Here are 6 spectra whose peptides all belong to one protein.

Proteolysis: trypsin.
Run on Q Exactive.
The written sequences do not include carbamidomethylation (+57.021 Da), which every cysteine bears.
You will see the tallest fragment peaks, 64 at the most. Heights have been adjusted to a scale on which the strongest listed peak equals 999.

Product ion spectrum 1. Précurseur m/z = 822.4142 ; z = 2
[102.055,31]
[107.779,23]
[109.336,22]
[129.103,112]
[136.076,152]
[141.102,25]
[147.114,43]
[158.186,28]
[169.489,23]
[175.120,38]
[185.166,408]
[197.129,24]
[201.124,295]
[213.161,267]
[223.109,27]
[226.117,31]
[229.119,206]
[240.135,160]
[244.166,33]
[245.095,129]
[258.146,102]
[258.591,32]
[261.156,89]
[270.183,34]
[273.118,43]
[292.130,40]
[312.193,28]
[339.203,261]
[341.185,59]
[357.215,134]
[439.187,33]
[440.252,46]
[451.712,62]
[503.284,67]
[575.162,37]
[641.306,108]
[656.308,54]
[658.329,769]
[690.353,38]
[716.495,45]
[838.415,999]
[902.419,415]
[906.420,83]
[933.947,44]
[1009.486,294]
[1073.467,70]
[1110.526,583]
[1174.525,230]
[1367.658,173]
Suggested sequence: VIGSITGNPM(+15.99)PGGSANR
ID confidence: 99%
Could also be: none in contention
Assignments: 838.415 is y9-CH4SO, 658.329 is y7, 1110.526 is y12-CH4SO, 902.419 is y9, 185.166 is a2, 1009.486 is y11-CH4SO, 213.161 is b2, 339.203 is b4-H2O, 1174.525 is y12, 240.135 is internal IGS-H2O, 357.215 is b4, 641.306 is y7-NH3, 258.146 is internal IGS, 451.712 is y9 2+, 273.118 is internal TGN, 175.120 is y1, 270.183 is b3

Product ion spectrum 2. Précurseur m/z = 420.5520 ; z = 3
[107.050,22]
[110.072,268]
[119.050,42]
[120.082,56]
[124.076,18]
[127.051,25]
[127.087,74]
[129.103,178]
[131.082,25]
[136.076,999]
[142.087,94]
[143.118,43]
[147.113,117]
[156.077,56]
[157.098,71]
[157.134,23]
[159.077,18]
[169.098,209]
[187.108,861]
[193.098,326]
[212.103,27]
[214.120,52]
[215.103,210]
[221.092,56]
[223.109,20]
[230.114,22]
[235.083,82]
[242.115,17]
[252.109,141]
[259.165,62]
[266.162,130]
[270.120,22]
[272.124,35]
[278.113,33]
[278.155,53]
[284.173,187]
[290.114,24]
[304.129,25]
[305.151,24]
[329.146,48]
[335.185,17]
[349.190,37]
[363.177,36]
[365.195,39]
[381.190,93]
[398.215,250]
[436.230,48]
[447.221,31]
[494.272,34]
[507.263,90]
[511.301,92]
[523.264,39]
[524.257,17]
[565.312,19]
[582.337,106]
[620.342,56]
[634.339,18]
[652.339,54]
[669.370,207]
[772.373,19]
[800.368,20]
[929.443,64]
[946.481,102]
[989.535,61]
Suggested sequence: VDVGGYSAINHK
ID confidence: 99%
Could also be: none in contention
Assignments: 136.076 is Y immonium, 187.108 is a2, 193.098 is internal GY-CO, 110.072 is H immonium, 398.215 is y3, 215.103 is b2, 669.370 is y6, 284.173 is y2, 129.103 is y1-H2O, 252.109 is internal NH, 266.162 is y2-H2O, 147.113 is y1, 582.337 is y5, 946.481 is y9, 381.190 is y3-NH3, 511.301 is y4, 157.098 is internal VG, 929.443 is y9-NH3, 221.092 is internal GY, 652.339 is y6-NH3, 214.120 is internal VGG, 436.230 is y8-H2O 2+, 329.146 is internal DVGG, 365.195 is internal INH, 349.190 is y10 3+, 272.124 is internal DVG, 494.272 is y4-NH3, 278.113 is internal GGY, 131.082 is internal SA-CO, 565.312 is y5-NH3, 159.077 is internal SA, 335.185 is y6 2+

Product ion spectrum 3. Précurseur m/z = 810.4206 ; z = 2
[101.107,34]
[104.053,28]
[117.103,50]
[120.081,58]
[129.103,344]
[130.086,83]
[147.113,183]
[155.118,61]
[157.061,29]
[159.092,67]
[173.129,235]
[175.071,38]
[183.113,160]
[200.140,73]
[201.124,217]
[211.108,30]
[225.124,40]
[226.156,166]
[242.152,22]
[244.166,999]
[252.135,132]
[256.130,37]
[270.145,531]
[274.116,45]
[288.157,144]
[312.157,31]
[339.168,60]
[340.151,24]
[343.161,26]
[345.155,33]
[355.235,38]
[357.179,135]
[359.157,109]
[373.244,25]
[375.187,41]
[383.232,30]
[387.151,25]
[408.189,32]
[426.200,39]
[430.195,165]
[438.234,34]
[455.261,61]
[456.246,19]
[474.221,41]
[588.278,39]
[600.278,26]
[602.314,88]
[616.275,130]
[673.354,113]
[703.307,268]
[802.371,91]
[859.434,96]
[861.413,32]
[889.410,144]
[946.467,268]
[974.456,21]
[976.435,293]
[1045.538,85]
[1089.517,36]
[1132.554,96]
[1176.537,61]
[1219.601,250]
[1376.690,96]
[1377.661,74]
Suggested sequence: LSSLSSVSWAKDDPK
ID confidence: 99%
Could also be: none in contention
Assignments: 244.166 is y2, 270.145 is b3-H2O, 129.103 is y1-H2O, 946.467 is y8, 1219.601 is y11, 173.129 is a2, 201.124 is b2, 147.113 is y1, 226.156 is y2-H2O, 430.195 is internal AKDD, 183.113 is b2-H2O, 288.157 is b3, 673.354 is y6, 359.157 is internal KDD, 859.434 is y7, 602.314 is y5, 1045.538 is y9, 130.086 is y1-NH3, 200.140 is internal AK, 159.092 is W immonium, 375.187 is internal SSLS, 474.221 is y4, 175.071 is internal SS, 101.107 is K immonium, 345.155 is internal SWA, 383.232 is b4-H2O, 157.061 is internal SS-H2O

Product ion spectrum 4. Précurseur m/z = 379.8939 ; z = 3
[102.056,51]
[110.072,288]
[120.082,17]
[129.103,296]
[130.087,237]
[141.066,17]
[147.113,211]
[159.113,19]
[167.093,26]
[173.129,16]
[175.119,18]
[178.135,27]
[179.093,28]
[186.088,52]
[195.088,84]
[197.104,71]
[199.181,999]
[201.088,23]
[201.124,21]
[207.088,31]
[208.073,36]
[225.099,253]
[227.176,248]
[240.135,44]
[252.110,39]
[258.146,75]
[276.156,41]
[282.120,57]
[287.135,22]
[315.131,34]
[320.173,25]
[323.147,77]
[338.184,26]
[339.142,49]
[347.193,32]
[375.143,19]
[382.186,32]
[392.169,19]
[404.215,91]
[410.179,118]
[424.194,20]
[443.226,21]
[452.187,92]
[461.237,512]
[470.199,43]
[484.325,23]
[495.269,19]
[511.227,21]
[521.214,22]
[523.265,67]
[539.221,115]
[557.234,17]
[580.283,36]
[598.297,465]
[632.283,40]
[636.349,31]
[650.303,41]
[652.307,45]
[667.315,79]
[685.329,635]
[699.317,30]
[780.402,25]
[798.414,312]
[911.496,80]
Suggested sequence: IILLSHGGAEK
ID confidence: 99%
Could also be: none in contention
Assignments: 199.181 is a2, 685.329 is y7, 461.237 is y5, 598.297 is y6, 798.414 is y8, 129.103 is y1-H2O, 110.072 is H immonium, 225.099 is internal SH, 227.176 is b2, 130.087 is y1-NH3, 147.113 is y1, 404.215 is y4, 195.088 is internal HG, 911.496 is y9, 667.315 is y7-H2O, 323.147 is internal HGGA, 258.146 is y2-H2O, 197.104 is internal SH-CO, 282.120 is internal SHG, 186.088 is internal GGA, 102.056 is E immonium, 339.142 is internal SHGG, 276.156 is y2, 252.110 is internal HGG, 580.283 is y6-H2O, 315.131 is internal GGAE, 347.193 is y3, 207.088 is internal SH-H2O, 167.093 is internal HG-CO, 338.184 is internal LSH, 320.173 is internal LSH-H2O, 780.402 is y8-H2O, 201.088 is internal AE, 201.124 is internal LS, 443.226 is y5-H2O, 173.129 is internal LS-CO

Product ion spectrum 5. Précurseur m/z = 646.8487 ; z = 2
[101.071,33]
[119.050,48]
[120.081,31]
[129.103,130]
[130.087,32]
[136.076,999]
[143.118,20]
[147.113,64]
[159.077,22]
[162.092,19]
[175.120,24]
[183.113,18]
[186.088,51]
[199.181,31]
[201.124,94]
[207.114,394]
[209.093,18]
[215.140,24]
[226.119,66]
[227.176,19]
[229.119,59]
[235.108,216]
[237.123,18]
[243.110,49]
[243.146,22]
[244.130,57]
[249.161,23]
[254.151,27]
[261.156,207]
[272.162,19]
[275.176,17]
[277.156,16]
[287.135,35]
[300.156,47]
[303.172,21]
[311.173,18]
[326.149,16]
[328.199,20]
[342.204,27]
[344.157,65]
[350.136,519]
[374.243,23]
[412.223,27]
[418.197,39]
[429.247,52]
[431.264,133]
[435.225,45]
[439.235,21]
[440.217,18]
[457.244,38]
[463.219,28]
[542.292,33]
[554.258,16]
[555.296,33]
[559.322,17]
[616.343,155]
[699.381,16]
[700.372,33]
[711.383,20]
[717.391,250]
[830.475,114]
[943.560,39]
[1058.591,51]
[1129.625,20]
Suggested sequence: YADLLTGQGINK
ID confidence: 99%
Could also be: none in contention
Assignments: 136.076 is Y immonium, 350.136 is b3, 207.114 is a2, 717.391 is y7, 235.108 is b2, 261.156 is y2, 616.343 is y6, 431.264 is y4, 129.103 is y1-H2O, 830.475 is y8, 201.124 is internal DL-CO, 344.157 is internal TGQG, 147.113 is y1, 229.119 is internal DL, 244.130 is y2-NH3, 1058.591 is y10, 186.088 is internal GQ, 243.110 is internal GQG, 300.156 is internal ADL, 435.225 is a4, 943.560 is y9, 287.135 is internal TGQ, 700.372 is y7-NH3, 542.292 is y5-NH3, 101.071 is Q immonium, 130.087 is y1-NH3, 199.181 is internal LL-CO, 463.219 is b4, 254.151 is internal LTG-H2O, 342.204 is internal DLL, 215.140 is internal LT, 374.243 is y3, 243.146 is y2-H2O, 159.077 is internal TG, 1129.625 is y11, 272.162 is internal LTG, 227.176 is internal LL, 559.322 is y5, 699.381 is y7-H2O

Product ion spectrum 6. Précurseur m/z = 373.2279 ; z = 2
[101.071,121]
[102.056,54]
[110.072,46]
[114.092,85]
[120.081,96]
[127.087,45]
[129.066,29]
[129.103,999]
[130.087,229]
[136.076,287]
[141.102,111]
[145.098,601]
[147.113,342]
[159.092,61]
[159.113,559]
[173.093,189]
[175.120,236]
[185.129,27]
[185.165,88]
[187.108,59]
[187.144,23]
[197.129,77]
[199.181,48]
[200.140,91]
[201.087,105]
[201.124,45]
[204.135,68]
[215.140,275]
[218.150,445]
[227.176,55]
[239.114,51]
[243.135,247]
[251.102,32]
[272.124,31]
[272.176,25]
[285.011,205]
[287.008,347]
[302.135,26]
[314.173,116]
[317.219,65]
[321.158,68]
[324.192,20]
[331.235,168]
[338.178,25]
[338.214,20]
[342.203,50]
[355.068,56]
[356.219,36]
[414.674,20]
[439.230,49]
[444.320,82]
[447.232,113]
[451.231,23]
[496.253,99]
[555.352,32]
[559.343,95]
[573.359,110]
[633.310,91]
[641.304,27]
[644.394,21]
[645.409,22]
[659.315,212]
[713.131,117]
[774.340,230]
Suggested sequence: TAEILAK
ID confidence: 99%
Could also be: none in contention
Assignments: 129.103 is y1-H2O, 145.098 is a2, 218.150 is y2, 147.113 is y1, 130.087 is y1-NH3, 173.093 is b2, 331.235 is y3, 314.173 is internal AEI, 573.359 is y5, 200.140 is y2-H2O, 444.320 is y4, 102.056 is E immonium, 201.124 is y2-NH3, 356.219 is internal EIL, 555.352 is y5-H2O, 302.135 is b3, 644.394 is y6

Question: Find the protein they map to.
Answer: NAD nucleotidase (nadN, A0AAE6ISJ6, Treponema phagedenis).

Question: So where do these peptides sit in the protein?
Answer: VDVGGYSAINHK (66-77), YADLLTGQGINK (211-222), IILLSHGGAEK (223-233), LSSLSSVSWAKDDPK (348-362), TAEILAK (363-369), VIGSITGNPMPGGSANR (381-397).

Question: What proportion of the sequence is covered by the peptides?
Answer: Coverage: 74 of 595 residues, 12%.